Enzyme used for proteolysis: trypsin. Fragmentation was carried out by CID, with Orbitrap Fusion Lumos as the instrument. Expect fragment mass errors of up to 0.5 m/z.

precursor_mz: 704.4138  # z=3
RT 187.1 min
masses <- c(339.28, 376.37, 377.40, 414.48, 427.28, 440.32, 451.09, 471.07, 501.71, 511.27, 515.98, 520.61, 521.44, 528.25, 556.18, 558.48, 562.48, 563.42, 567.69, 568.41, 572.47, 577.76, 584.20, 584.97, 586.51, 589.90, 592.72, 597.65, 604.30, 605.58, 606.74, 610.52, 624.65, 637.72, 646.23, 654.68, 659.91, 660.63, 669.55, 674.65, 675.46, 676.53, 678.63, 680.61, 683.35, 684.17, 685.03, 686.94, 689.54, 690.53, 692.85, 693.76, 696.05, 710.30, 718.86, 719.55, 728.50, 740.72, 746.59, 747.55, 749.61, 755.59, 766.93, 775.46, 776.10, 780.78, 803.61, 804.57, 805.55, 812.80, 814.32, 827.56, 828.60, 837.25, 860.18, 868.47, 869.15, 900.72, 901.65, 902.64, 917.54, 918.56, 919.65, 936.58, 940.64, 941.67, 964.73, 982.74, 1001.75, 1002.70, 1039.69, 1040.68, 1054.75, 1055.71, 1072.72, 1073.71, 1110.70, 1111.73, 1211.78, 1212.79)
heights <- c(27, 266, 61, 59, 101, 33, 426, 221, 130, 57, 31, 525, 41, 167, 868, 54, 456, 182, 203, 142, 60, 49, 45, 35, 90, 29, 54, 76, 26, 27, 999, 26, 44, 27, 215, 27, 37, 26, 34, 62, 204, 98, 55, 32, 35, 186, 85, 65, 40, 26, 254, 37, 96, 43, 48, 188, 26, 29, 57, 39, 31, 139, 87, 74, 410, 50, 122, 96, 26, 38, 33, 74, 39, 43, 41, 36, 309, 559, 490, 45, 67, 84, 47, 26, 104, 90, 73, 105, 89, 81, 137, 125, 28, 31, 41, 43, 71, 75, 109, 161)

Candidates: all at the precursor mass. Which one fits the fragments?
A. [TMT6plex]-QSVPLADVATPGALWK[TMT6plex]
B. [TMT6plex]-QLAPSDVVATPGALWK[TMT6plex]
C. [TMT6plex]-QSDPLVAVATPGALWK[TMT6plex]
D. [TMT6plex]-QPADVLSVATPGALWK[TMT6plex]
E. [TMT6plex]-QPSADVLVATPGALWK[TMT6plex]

Result: E, [TMT6plex]-QPSADVLVATPGALWK[TMT6plex]. Matched ions (b and y): 15 for A, 17 for B, 17 for C, 17 for D and 19 for E.

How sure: 99%
Peak annotations: 606.74 [b10(2+)], 556.18 [b9(2+)], 900.72 [y6], 520.61 [b8(2+)], 562.48 [y2], 451.09 [y6(2+)], 376.37 [y1], 692.85 [y11(2+)], 675.46 [y3], 563.42 [y2 isotope], 1039.69 [b8], 803.61 [y5], 1211.78 [b10], 940.64 [b7], 427.28 [a2], 676.53 [y3 isotope], 586.51 [y9(2+)], 1001.75 [y7], 827.56 [b6], 1110.70 [b9], 377.40 [y1 isotope], 746.59 [y4], 1072.72 [y8], 828.60 [b6 isotope]